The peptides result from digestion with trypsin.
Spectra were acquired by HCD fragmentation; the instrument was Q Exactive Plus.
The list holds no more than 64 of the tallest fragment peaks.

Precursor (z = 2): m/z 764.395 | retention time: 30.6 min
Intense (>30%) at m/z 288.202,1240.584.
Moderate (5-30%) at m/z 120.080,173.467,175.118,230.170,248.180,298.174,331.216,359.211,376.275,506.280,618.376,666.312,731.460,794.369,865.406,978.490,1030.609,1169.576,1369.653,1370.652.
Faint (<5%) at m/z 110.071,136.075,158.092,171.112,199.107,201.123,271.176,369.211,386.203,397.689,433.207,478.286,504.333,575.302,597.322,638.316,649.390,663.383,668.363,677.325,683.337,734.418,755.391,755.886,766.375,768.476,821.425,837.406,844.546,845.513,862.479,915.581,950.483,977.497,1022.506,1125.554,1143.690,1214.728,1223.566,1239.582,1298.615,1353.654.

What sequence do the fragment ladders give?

Given a precursor m/z of 764.395 and a charge of 2+, the neutral mass equals 1526.775 Da.

With water plus a proton (19.018) as the starting point, the y ladder from the C-terminus reads:
y1 175.118: +156.100 = R
y2 288.202: +113.084 = L/I
y? 663.383: +375.181 = a gap (residues unknown)
y? 734.418: +71.035 = A
y? 862.479: +128.061 = Q
y? 1022.506: +160.027 = C(+57.02)
y? 1169.576: +147.070 = F
MH+ - last y ion: 358.21 = E with the terminal +229.16

Start at 1.007 (a proton) and follow the b series from the N-terminus:
b1 359.211: +358.204 = E with the terminal +229.16
b2 506.280: +147.069 = F
b3 666.312: +160.032 = C(+57.02)
b4 794.369: +128.057 = Q
b5 865.406: +71.037 = A
b6 978.490: +113.084 = L/I
b7 1125.554: +147.064 = F
b8 1240.584: +115.030 = D
From the final b ion to the whole peptide (MH+ minus water): 269.19 = possibly L/I + R (order not shown)

[+229.1629]-EFC[+57.0215]QALFDIR matches; calculated mass 1526.775 Da. The ladders do not distinguish L from I.

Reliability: 0.99
Annotated peaks: 175.12 (y(1)), 288.20 (y(2)), 663.38 (y(5)), 734.42 (y(6)), 862.48 (y(7)), 1022.51 (y(8)), 1169.58 (y(9)), 359.21 (b(1)), 506.28 (b(2)), 666.31 (b(3)), 794.37 (b(4)), 865.41 (b(5)), 978.49 (b(6)), 1125.55 (b(7)), 1240.58 (b(8)), 158.09 (y(1)-NH3), 271.18 (y(2)-NH3), 386.20 (y(3)-NH3), 1223.57 (b(8)-NH3), 331.22 (a(1)), 478.29 (a(2)), 638.32 (a(3)), 766.38 (a(4)), 837.41 (a(5)), 755.39 (precursor-H2O^2+), 755.89 (precursor-NH3^2+), 120.08 (Imm-F), 230.17 (intact tag)